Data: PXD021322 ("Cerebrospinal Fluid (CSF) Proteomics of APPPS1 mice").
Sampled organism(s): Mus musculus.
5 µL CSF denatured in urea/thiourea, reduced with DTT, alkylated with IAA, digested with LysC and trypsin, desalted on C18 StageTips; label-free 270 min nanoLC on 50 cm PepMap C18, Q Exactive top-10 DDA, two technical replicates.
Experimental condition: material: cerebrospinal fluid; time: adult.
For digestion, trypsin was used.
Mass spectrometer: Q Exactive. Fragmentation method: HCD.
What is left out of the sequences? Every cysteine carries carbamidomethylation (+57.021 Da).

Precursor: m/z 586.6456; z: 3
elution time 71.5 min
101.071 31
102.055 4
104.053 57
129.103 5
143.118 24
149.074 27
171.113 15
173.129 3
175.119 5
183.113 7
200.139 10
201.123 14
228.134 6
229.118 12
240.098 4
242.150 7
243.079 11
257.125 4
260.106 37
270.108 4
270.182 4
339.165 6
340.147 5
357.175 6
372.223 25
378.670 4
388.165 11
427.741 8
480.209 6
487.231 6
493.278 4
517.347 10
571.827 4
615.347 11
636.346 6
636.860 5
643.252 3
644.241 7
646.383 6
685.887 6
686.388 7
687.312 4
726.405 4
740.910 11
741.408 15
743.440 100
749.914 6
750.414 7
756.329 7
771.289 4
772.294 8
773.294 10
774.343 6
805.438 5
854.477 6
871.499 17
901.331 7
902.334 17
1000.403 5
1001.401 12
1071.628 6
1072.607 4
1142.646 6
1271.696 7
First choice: MQQVEASLQPETLRK
Match confidence: 99%
Modifications: none; Chemical formula: C74H128N22O25S; Neutral mass: 1756.915 Da; Stretches of unproven order: M1-Q2, T12-K15
Fragment assignments:
| m/z | ion |
|---|---|
| 101.071 | immonium Q |
| 102.055 | immonium E |
| 104.053 | immonium M |
| 129.103 | y1-H2O |
| 173.129 | internal SL-CO |
| 183.113 | internal SL-H2O |
| 200.139 | y3-NH3²⁺ |
| 201.123 | internal SL |
| 228.134 | internal QV |
| 229.118 | internal VE |
| 242.150 | internal LQ |
| 243.079 | b2-NH3 |
| 257.125 | internal QQ |
| 260.106 | b2 |
| 339.165 | internal QVE-H2O |
| 357.175 | internal QVE |
| 372.223 | y6²⁺ |
| 388.165 | b3 |
| 427.741 | y7-NH3²⁺ |
| 487.231 | b4 |
| 517.347 | y4 |
| 571.827 | y10²⁺ |
| 636.346 | y11²⁺ |
| 646.383 | y5 |
| 685.887 | y12²⁺ |
| 686.388 | y12²⁺ M+1 |
| 687.312 | b6 |
| 740.910 | y13-H2O²⁺ |
| 741.408 | y13-NH3²⁺ |
| 743.440 | y6 |
| 749.914 | y13²⁺ |
| 750.414 | y13²⁺ M+1 |
| 756.329 | b7-H2O |
| 774.343 | b7 |
| 805.438 | y14-NH3²⁺ |
| 854.477 | y7-NH3 |
| 871.499 | y7 |
| 1142.646 | y10 |
| 1271.696 | y11 |